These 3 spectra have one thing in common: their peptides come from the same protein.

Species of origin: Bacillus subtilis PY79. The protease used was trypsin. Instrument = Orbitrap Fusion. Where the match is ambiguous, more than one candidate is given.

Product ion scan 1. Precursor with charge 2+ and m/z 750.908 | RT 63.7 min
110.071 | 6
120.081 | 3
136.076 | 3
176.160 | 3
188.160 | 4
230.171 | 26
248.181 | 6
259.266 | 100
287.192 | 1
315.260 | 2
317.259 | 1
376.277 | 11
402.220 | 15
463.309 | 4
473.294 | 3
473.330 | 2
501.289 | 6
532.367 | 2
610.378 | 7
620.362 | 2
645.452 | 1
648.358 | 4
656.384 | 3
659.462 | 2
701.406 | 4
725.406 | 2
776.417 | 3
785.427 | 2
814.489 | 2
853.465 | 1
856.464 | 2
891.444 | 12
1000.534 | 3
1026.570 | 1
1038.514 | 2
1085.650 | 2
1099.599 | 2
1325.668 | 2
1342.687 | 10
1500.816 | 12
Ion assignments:
120.08: Imm-F
230.17: tag ion
287.19: b(1)
376.28: y(1)
402.22: b(2)
463.31: y(2)
473.29: a(3)
501.29: b(3)
610.38: y(3)
620.36: a(4)
648.36: b(4)
725.41: y(4)
776.42: b(5)
853.47: y(5)
891.44: b(6)
1000.53: y(6)
1038.51: b(7)
1099.60: y(7)
1500.82: prec
Rank 1: (+229.16)-GDVFQDFSK(+229.16)
Reliability: 99%

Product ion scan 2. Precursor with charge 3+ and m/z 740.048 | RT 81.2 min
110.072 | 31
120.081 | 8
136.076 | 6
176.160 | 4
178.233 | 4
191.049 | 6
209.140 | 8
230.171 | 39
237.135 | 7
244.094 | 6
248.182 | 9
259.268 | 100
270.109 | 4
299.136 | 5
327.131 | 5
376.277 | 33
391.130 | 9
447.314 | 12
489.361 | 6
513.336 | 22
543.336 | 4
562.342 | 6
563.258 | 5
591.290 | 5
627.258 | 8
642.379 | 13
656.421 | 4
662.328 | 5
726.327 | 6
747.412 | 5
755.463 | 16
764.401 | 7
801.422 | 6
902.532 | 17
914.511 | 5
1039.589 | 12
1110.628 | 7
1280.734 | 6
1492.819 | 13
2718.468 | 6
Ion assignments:
110.07: Imm-H
120.08: Imm-F
209.14: internal-VH-CO
230.17: tag ion
237.14: internal-VH
244.09: b(2)
270.11: internal-PDG
327.13: b(3)-CH4SO
376.28: y(1)
391.13: b(3)
513.34: y(2)
563.26: b(5)-CH4SO
591.29: internal-PDGIAH
627.26: b(5)
642.38: y(3)
662.33: b(6)-CH4SO
726.33: b(6)
755.46: y(4)
902.53: y(5)
914.51: y(14)^2+
1039.59: y(6)
1110.63: y(7)
1280.73: y(9)
1492.82: y(11)
Rank 1: NEM(+15.99)VHVPDGIAHFLEHK(+229.16)
Reliability: 99%

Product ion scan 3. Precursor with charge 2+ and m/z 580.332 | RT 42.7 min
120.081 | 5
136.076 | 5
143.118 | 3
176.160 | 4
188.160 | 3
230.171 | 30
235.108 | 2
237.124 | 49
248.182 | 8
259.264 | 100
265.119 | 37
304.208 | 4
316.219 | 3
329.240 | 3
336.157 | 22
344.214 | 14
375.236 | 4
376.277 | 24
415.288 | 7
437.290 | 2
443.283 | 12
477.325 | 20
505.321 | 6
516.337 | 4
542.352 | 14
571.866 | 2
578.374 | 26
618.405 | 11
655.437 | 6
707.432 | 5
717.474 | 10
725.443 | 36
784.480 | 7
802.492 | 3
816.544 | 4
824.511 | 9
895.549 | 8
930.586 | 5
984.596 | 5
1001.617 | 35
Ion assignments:
120.08: Imm-F
136.08: Imm-Y
230.17: tag ion
235.11: internal-YA
237.12: a(2)
265.12: b(2)
336.16: b(3)
376.28: y(1)
477.33: y(2)
578.37: y(3)
707.43: y(4)-H2O
725.44: y(4)
824.51: y(5)
895.55: y(6)
Rank 1: TYAVFTTK(+229.16)
Reliability: 99%

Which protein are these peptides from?
Uncharacterized zinc protease YmfH (ymfH, O31766).

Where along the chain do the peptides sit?
TYAVFTTK (36-43), NEMVHVPDGIAHFLEHK (57-73), GDVFQDFSK (80-88).

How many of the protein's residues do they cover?
Coverage = 34/428 residues = 8%.